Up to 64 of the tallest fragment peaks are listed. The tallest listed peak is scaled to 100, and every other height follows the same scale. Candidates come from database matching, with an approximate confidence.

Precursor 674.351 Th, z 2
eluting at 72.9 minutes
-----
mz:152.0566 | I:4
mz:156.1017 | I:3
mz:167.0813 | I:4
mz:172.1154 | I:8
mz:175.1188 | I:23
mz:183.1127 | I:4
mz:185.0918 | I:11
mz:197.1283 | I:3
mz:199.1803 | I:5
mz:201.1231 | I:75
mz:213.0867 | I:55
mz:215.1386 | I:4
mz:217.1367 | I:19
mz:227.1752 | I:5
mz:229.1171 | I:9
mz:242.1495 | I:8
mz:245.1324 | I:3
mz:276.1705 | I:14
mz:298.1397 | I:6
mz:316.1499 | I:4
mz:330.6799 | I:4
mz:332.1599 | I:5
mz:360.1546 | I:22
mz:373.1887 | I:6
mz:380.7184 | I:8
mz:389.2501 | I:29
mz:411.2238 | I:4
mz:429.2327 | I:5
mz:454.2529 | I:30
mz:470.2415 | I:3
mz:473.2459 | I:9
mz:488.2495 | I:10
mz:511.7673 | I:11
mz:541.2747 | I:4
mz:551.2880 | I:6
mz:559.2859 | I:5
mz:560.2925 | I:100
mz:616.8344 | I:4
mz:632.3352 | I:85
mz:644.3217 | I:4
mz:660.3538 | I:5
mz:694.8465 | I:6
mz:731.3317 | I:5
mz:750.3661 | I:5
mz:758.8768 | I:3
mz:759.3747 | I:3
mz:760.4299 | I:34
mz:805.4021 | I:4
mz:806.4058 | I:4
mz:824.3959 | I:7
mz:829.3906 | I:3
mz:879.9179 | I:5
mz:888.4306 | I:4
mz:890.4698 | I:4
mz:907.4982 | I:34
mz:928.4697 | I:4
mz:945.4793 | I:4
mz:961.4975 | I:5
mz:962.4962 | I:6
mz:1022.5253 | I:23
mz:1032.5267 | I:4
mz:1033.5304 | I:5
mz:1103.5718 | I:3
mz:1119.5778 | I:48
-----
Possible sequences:
1) DIPDFKAGDTIR, probability 99%
Modified residues: none
Calculated monoisotopic mass: 1346.6830 Da
Bond coverage: 8 of 11
Protein: Large ribosomal subunit protein bL19 (rplS, Q5LNE8)
Taxon: Ruegeria pomeroyi
Ion assignments:
  175.1188 y1
  185.0918 internal PD-CO
  197.1283 internal TI-H2O
  201.1231 a2
  213.0867 internal PD
  215.1386 internal TI
  229.1171 b2
  276.1705 internal FK
  360.1546 internal PDF
  380.7184 y7²⁺
  389.2501 y3
  454.2529 y8²⁺
  488.2495 internal PDFK
  511.7673 y9²⁺
  551.2880 y10-H2O²⁺
  559.2859 internal PDFKA
  560.2925 y10²⁺
  616.8344 y11²⁺
  632.3352 y6
  760.4299 y7
  890.4698 y8-NH3
  907.4982 y8
  1022.5253 y9
  1119.5778 y10

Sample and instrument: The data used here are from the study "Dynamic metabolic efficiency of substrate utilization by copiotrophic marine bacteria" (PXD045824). Species listed for the study: Alteromonas macleodii and Ruegeria pomeroyi DSS-3. Protein extracts, tryptic digest; trap and C18 Reprosil-Gold nanoLC column, 190 min formic acid/acetonitrile gradient; Orbitrap Fusion, orbitrap MS1 at 240000 resolution, data-dependent ion-trap MS/MS, label-free. Proteins were digested with trypsin. Note that the instrument was Orbitrap Fusion.